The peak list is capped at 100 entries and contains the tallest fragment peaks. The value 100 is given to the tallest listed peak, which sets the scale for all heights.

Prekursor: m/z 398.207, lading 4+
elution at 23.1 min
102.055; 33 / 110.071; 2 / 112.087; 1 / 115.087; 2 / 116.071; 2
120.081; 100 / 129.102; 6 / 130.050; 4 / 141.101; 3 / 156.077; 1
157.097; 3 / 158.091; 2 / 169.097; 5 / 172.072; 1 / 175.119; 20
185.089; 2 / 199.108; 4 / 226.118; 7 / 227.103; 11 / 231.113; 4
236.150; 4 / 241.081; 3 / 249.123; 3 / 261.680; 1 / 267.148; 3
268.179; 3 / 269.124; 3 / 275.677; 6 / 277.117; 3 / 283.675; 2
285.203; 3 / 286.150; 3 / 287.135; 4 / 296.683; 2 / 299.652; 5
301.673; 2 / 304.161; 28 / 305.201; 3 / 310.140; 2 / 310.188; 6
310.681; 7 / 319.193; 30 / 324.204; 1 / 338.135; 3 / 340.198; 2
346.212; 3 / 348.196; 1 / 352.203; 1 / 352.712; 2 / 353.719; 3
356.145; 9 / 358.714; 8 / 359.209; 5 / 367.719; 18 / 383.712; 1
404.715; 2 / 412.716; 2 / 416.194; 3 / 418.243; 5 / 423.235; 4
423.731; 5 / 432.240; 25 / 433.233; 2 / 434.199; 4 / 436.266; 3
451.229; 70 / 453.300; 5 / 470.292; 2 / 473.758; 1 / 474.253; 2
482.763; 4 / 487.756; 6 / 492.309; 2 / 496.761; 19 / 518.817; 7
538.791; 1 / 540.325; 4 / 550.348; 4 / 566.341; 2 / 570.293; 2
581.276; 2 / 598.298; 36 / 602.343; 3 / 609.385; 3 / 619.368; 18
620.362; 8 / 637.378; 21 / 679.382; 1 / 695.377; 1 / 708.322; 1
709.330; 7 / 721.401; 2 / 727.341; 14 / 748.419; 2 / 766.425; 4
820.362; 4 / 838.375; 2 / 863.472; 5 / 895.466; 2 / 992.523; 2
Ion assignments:
120.08 → F immonium
451.23 → y3
598.30 → y4
102.06 → E immonium
319.19 → b6²⁺
304.16 → y2
432.24 → b8²⁺
637.38 → b6
175.12 → y1
496.76 → b9²⁺
619.37 → b6-H2O
367.72 → b7²⁺
727.34 → y5
227.10 → internal-PE
356.15 → internal-PEE
358.71 → b7-H2O²⁺
226.12 → y3²⁺
709.33 → y5-H2O
310.68 → b6-NH3²⁺
310.19 → b6-H2O²⁺
487.76 → b9-H2O²⁺
275.68 → b5²⁺
423.73 → b8-NH3²⁺
863.47 → b8
299.65 → y4²⁺
359.21 → b7-NH3²⁺
169.10 → internal-PA
287.14 → y2-NH3
550.35 → b5
199.11 → internal-PE-CO
423.24 → b8-H2O²⁺
434.20 → y3-NH3
249.12 → internal-EF-CO
277.12 → internal-EF
609.39 → a6
436.27 → b4-NH3
286.15 → y2-H2O
338.14 → internal-PEE-H2O
285.20 → b2
141.10 → internal-PA-CO
268.18 → b2-NH3
570.29 → b10²⁺
838.38 → y6-H2O
158.09 → y1-NH3
581.28 → y4-NH3
992.52 → b9
112.09 → R-NH3 immonium
Assignment: KRPAPSPEEFFER 99%
Formula: C72H108N20O21; Explained intensity: 81%; Backbone bonds with an ion: 9 of 12; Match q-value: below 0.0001; Protein match: Prepilin-type N-terminal cleavage/methylation domain-containing protein (Amuc_1525, B2ULF9); Organism: Akkermansia muciniphila; Residues whose order the peaks leave open: K1-R2, P3-P5

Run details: The sample was obtained from Akkermansia muciniphila ATCC BAA-835. Sample conditions: strain: MucT (ATCC BAA-835); material: cells; medium: basal medium; treatment: vehicle control; time: 21 h. Enzyme: trypsin. Fragmentation was carried out by HCD, with Orbitrap Exploris 480 as the instrument.